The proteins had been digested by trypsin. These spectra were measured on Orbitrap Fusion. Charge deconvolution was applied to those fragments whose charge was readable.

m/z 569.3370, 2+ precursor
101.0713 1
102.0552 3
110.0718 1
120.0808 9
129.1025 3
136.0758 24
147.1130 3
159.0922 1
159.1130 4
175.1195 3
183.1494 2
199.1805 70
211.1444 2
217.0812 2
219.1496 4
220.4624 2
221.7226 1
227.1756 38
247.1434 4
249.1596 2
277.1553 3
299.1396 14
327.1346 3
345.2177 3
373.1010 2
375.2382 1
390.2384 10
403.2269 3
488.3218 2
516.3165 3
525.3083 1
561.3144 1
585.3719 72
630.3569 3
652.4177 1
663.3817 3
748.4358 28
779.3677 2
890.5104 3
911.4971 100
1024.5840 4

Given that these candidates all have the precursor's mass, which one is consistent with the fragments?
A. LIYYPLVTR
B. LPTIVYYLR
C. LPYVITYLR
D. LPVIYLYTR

Best fit: A
Matches among the b and y ions: 9 for A, 3 for B, 3 for C and 3 for D.

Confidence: 99%
Peak labels:
| m/z | ion |
|---|---|
| 175.1195 | y1+ |
| 375.2382 | y3+ |
| 488.3218 | y4+ |
| 585.3719 | y5+ |
| 748.4358 | y6+ |
| 911.4971 | y7+ |
| 1024.5840 | y8+ |
| 227.1756 | b2+ |
| 390.2384 | b3+ |
| 199.1805 | a2+ |
| 183.1494 | PL-CO internal |
| 211.1444 | PL internal |
| 249.1596 | IY-CO internal |
| 277.1553 | IY internal |
| 299.1396 | YY-CO internal |
| 327.1346 | YY internal |
| 136.0758 | Y immonium |